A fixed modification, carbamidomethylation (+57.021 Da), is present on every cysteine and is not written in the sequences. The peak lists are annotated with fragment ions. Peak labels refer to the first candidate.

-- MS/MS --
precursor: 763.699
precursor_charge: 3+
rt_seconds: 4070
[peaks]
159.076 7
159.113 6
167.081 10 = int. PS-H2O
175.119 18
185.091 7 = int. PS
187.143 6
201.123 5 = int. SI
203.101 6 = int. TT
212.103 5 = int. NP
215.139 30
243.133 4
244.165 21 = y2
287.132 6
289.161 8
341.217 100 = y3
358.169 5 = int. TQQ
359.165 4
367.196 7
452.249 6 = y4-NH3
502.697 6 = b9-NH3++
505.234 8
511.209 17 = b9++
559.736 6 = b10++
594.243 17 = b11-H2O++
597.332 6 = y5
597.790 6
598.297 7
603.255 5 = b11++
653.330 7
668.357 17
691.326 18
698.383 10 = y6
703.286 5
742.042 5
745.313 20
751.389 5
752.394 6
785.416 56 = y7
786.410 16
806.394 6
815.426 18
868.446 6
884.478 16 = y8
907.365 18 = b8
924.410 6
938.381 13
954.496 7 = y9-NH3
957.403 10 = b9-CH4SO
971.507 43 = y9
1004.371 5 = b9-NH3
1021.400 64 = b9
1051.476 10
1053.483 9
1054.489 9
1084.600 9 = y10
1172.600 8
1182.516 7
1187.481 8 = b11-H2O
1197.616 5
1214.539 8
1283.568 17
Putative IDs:
1. M[Oxidation]ETTHSFGNPSISVSTQQPPK (prob. 0.99)
Modified residues: oxidation on M1; Formula: C97H153N27O35S; Intensity explained: 58%; Bonds covered: 11 of 20; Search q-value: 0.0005

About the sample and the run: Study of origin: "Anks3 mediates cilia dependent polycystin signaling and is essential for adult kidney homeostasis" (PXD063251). Origin (species): Mus musculus. The sample: strain: Pkd1 flox/flox; Pax8rtTA; TetOCre; material: primary kidney cell culture; extract: anti-Anks3 immunoprecipitate, 75 kDa gel band. Digestion enzyme: trypsin. MS used: Q Exactive Plus.